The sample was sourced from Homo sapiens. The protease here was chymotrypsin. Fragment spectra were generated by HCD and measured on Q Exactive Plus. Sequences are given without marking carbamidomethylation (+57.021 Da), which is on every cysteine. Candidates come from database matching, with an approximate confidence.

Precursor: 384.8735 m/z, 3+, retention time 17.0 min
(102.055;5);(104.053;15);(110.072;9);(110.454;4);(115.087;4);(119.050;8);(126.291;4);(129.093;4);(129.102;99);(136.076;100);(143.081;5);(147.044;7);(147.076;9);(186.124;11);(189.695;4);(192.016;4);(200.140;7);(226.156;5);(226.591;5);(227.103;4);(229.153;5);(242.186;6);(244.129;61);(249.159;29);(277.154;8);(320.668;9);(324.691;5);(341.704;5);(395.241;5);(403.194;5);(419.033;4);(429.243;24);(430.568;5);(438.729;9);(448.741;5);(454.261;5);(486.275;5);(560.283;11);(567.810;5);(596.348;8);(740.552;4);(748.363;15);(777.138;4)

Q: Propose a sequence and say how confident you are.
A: YIKSTMGKPQ, probability 99%

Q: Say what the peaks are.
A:
104.053,imm. M
136.076,imm. Y
147.076,y1
186.124,int. GK
226.156,int. KP
227.103,y2-NH3
242.186,int. IK
244.129,y2
249.159,a2
277.154,b2
429.243,y4
438.729,y8 2+
560.283,y5
748.363,y7

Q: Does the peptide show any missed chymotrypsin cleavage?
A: 1 skipped, after Y1.

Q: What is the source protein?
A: Large ribosomal subunit protein uL1 (RPL10A, P62906), residues 205 to 214.